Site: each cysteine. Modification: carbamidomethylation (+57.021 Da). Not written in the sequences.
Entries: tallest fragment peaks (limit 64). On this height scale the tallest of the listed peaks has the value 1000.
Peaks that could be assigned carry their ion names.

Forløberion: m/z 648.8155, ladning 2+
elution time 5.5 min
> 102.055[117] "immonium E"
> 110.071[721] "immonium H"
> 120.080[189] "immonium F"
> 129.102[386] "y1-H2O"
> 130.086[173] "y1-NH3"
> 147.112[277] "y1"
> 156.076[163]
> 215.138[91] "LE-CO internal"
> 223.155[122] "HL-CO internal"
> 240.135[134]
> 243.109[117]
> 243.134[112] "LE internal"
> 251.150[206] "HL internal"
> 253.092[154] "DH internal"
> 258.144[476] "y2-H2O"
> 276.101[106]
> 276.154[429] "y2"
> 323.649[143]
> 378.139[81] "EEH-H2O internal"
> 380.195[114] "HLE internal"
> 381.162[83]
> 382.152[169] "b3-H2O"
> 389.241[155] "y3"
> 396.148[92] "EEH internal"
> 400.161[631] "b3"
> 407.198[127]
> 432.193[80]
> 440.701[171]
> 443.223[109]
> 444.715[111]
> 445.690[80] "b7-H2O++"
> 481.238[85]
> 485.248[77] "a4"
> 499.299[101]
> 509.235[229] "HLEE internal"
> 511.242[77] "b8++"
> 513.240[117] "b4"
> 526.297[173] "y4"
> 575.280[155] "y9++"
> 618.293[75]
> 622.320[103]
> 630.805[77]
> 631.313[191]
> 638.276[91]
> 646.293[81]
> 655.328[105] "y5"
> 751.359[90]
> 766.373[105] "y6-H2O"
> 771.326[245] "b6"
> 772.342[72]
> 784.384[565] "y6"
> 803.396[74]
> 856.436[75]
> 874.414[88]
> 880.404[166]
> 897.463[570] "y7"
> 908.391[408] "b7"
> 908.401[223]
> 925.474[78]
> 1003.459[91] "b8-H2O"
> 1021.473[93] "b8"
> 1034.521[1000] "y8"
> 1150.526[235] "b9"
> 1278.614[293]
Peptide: FDHLEEHLEK
Confidence: very strong
Elemental formula: C58H85N15O19
Mass error: +1.4 ppm
Residues whose order the peaks leave open: none

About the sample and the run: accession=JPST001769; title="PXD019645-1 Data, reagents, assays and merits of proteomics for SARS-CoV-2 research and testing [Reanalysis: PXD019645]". The proteins had been digested by trypsin. Instrument = Orbitrap Fusion Lumos.